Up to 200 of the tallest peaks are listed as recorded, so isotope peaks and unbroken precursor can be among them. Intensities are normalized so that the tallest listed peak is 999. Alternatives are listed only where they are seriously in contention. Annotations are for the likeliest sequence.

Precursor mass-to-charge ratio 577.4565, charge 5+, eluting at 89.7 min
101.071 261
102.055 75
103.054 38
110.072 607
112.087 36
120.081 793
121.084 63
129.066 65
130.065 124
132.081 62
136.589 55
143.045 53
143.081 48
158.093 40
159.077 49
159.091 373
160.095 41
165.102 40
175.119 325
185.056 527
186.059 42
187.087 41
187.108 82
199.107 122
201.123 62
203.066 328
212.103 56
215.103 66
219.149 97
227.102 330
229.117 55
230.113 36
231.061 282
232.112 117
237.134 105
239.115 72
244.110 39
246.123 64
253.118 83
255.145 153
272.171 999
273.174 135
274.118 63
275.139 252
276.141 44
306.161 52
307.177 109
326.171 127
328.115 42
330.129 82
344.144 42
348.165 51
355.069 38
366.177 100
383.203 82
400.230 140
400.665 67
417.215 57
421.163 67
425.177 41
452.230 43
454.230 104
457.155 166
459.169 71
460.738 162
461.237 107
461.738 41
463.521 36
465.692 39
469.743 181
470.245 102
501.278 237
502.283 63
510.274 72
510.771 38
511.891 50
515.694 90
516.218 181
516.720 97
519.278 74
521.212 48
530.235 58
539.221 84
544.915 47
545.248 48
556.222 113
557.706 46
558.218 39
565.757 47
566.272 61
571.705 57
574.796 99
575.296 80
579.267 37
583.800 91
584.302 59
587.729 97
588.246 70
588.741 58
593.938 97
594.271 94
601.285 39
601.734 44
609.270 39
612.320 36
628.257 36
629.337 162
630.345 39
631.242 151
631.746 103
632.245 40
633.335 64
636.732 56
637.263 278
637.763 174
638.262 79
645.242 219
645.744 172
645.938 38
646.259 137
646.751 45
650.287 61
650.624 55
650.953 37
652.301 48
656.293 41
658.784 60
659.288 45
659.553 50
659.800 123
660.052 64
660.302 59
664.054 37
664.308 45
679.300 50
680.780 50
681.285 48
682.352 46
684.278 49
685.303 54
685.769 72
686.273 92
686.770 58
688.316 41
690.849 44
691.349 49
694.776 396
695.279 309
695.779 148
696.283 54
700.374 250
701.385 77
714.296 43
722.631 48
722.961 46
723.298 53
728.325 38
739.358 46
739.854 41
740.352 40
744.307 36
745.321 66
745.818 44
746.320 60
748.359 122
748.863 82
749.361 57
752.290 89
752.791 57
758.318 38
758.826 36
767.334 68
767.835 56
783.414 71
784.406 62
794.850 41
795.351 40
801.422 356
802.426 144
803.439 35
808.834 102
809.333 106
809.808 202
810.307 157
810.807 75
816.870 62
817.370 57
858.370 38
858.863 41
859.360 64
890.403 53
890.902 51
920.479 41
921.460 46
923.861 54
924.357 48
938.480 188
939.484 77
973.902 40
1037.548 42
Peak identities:
mz,ion
101.071,imm. Q
102.055,imm. E
110.072,imm. H
112.087,imm. R-NH3
120.081,imm. F
121.084,imm. F M+1
136.589,y(2)++
158.093,y(1)-NH3
159.091,imm. W
160.095,imm. W M+1
175.119,y(1)
187.108,int. DV-CO
199.107,int. PE-CO
201.123,int. EV-CO
203.066,a(2)
212.103,int. QT-H2O
215.103,int. DV
227.102,int. PE
229.117,int. EV
230.113,int. QT
231.061,b(2)
237.134,int. VH
239.115,int. HT
246.123,int. SW-CO
255.145,y(2)-NH3
272.171,y(2)
273.174,y(2) M+1
274.118,int. SW
326.171,int. PEV
328.115,b(3)
344.144,int. DVE
348.165,int. EVH-H2O
366.177,int. EVH
383.203,y(3)-NH3
400.230,y(3)
454.230,int. PEVQ
457.155,b(4)
460.738,y(8)-H2O++
461.237,y(8)-H2O++ M+1
461.738,y(8)-H2O++ M+2
469.743,y(8)++
470.245,y(8)++ M+1
501.278,y(4)
502.283,y(4) M+1
510.274,y(9)-H2O++
510.771,y(9)-H2O++ M+1
511.891,y(13)+++
519.278,y(9)++
544.915,y(14)+++
545.248,y(14)+++ M+1
556.222,b(5)
574.796,y(10)-H2O++
575.296,y(10)-H2O++ M+1
583.800,y(10)++
584.302,y(10)++ M+1
593.938,y(15)+++
594.271,y(15)+++ M+1
629.337,y(5)
630.345,y(5) M+1
633.335,y(11)++
656.293,a(6)
684.278,b(6)
690.849,y(12)++
691.349,y(12)++ M+1
700.374,y(6)
767.334,y(13)++
767.835,y(13)++ M+1
783.414,y(7)-H2O
801.422,y(7)
802.426,y(7) M+1
816.870,y(14)++
817.370,y(14)++ M+1
890.403,y(15)++
890.902,y(15)++ M+1
921.460,y(8)-NH3
938.480,y(8)
939.484,y(8) M+1
1037.548,y(9)
Rank 1: DDPEVQFSWFVDDVEVHTAQTQPR with a calcium ion in place of two protons (+37.947 Da); the site is not settled, probability 0.90
Precursor neutral mass: 2882.246 Da

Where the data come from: Biological source: Drosophila melanogaster. Proteins were cut into peptides with trypsin. Acquisition details: instrument Q Exactive, fragmentation HCD.